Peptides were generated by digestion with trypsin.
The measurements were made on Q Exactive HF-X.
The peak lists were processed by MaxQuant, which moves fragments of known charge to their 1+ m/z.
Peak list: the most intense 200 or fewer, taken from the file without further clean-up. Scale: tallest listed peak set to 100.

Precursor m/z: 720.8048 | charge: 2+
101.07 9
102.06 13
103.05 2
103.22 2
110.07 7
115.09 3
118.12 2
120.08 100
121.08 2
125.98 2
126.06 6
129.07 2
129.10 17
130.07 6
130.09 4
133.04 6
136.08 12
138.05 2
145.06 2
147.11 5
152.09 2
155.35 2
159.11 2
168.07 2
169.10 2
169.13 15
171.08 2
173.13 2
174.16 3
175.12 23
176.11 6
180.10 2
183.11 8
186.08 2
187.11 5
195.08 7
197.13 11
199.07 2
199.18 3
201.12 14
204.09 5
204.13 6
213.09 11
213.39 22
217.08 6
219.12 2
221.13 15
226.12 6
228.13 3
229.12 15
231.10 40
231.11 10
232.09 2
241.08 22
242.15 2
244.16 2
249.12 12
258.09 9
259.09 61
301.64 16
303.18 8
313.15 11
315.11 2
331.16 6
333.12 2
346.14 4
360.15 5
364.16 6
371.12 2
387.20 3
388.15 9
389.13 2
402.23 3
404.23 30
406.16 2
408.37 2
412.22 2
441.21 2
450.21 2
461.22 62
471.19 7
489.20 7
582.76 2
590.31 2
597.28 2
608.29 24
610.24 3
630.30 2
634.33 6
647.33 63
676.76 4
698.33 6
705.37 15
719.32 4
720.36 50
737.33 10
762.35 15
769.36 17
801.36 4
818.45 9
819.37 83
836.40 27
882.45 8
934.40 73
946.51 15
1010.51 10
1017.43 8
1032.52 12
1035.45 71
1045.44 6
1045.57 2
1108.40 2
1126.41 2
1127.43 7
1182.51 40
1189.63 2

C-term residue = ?
That is arginine (R).

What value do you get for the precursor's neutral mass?
With 1.00728 as the proton mass, (m/z − 1.00728) × 2 = 1439.595 Da.

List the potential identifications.
EEFTDGDGWTQR - very high, 99%

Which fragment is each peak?
101.07 imm Q; 102.06 a1; 120.08 imm F; 121.08 imm F M+1; 175.12 y1; 199.07 int. TD-18; 217.08 int. TD; 221.13 int. FT-28; 231.10 a2; 231.11 int. FT-18; 241.08 b2-18; 249.12 int. FT; 259.09 b2; 303.18 y2; 387.20 y3-17; 388.15 b3-18; 389.13 int. TDGD; 404.23 y3; 406.16 b3; 489.20 b4-18; 582.76 y10-18^2+; 590.31 y4; 630.30 y5-17; 647.33 y5; 762.35 y6; 801.36 y7-18; 819.37 y7; 934.40 y8; 1017.43 y9-18; 1035.45 y9; 1182.51 y10

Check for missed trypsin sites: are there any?
None were missed.

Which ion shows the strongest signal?
What appears at m/z 120.08 is imm F, namely the immonium ion of phenylalanine.